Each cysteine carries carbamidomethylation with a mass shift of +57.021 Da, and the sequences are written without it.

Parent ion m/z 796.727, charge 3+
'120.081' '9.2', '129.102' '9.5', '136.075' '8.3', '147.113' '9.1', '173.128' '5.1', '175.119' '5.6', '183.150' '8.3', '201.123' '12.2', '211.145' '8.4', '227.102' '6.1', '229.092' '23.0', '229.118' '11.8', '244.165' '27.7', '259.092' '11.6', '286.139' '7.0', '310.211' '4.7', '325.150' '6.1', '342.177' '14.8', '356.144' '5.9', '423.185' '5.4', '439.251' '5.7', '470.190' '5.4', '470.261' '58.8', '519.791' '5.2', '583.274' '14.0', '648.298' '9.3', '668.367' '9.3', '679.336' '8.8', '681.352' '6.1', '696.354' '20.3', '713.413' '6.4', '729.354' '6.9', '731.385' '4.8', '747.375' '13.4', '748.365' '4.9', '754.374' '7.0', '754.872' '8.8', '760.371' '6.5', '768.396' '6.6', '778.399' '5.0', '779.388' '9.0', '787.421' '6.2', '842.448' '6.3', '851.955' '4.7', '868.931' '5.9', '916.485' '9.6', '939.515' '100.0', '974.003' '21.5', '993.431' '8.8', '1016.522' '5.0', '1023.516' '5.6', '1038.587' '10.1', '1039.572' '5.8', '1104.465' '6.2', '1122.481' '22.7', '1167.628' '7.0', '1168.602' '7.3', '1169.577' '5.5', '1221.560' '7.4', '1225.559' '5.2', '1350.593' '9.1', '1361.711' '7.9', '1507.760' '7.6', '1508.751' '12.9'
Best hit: ASATGM(ox)IVMDEVEVPEENLLPK (confident, 98%)
Modifications: oxidation on M6
Calculated monoisotopic mass: 2387.1600 Da
Intensity explained: 60%
Bond coverage: 11 of 21
Peak annotations: 129.102 y1-H2O, 147.113 y1, 183.150 int. LP-CO, 201.123 int. EV-CO, 211.145 int. LP, 227.102 int. PE, 229.118 int. EV, 244.165 y2, 259.092 int. EE, 356.144 int. PEE, 470.190 int. PEEN, 470.261 y8(2+), 519.791 y9(2+), 583.274 int. PEENL, 648.298 b7, 696.354 int. PEENLL, 713.413 y6, 729.354 b8-H2O, 747.375 b8, 842.448 y7, 939.515 y8, 993.431 b10, 1038.587 y9, 1104.465 b11-H2O, 1122.481 b11, 1167.628 y10, 1221.560 b12, 1350.593 b13

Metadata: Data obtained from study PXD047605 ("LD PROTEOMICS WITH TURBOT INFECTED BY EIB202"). The sample analysed here came from Scophthalmus maximus. Sample conditions: material: liver lipid droplets; time: 48 hours post-injection; treatment: PBS injection (control). Enzyme: trypsin. The instrument in this experiment was Q Exactive HF; ions were fragmented by HCD.